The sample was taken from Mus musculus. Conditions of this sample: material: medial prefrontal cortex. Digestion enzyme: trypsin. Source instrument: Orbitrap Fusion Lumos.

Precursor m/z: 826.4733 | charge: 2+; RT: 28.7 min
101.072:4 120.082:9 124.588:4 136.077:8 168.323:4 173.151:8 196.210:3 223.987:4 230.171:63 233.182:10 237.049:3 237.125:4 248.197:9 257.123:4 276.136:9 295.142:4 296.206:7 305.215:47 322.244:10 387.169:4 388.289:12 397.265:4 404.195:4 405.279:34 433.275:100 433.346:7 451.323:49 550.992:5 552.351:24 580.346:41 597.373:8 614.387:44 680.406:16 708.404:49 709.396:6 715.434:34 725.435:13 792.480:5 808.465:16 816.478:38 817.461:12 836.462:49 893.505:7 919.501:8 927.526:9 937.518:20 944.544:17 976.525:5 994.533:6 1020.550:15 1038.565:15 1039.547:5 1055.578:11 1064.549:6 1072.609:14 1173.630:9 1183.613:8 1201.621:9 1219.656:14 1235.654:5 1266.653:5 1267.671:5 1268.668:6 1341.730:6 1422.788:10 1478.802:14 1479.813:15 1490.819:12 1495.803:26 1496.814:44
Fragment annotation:
451.32	y1
614.39	y2
715.43	y3
816.48	y4
944.54	y5
1072.61	y6
1219.66	y7
433.28	b1
580.35	b2
708.40	b3
836.46	b4
937.52	b5
1038.57	b6
1201.62	b7
927.53	y5-NH3
1055.58	y6-NH3
919.50	b5-H2O
1020.55	b6-H2O
1183.61	b7-H2O
405.28	a1
552.35	a2
680.41	a3
808.47	a4
1173.63	a7
817.46	prec-H2O 2+
276.14	int. FQ
404.20	int. FQQ
101.07	imm. Q
120.08	imm. F
136.08	imm. Y
305.22	whole tag
Top hit: [TMTpro]-QFQQTTYK[TMTpro], almost certain
Monoisotopic mass: 1650.9227 Da | Precursor error: +5.7 ppm | Cleavages seen: 7 of 7